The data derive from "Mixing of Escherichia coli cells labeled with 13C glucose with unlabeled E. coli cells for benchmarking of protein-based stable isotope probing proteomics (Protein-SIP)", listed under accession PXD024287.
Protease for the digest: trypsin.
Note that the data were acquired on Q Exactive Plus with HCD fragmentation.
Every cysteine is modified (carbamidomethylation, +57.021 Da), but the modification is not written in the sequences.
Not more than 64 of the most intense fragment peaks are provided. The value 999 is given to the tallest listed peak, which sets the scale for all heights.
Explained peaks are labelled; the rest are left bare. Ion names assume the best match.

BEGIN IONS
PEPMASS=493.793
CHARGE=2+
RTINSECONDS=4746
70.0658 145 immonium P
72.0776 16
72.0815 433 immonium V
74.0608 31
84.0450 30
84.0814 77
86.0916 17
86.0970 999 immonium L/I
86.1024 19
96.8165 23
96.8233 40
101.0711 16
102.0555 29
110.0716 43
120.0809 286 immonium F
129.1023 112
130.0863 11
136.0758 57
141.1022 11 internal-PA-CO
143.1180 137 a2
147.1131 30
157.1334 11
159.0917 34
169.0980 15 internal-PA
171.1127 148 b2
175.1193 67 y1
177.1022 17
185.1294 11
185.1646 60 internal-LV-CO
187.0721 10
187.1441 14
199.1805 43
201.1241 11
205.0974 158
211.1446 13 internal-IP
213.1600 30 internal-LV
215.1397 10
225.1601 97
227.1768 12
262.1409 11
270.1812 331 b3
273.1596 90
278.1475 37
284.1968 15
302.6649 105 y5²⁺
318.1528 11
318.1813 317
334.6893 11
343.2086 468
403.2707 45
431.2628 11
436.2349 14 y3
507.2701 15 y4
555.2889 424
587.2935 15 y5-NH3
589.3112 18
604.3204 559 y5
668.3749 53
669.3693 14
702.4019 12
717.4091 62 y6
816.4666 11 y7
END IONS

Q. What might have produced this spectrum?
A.
1. GLVIPAFNR (confidence 0.99)
Apparently also in the isolation window: FGLLPDPAR (2+), giving 205.10 (b2) | 318.18 (b3) | 343.21 (y3) | 431.26 (b4) | 555.29 (y5) | 668.37 (y6)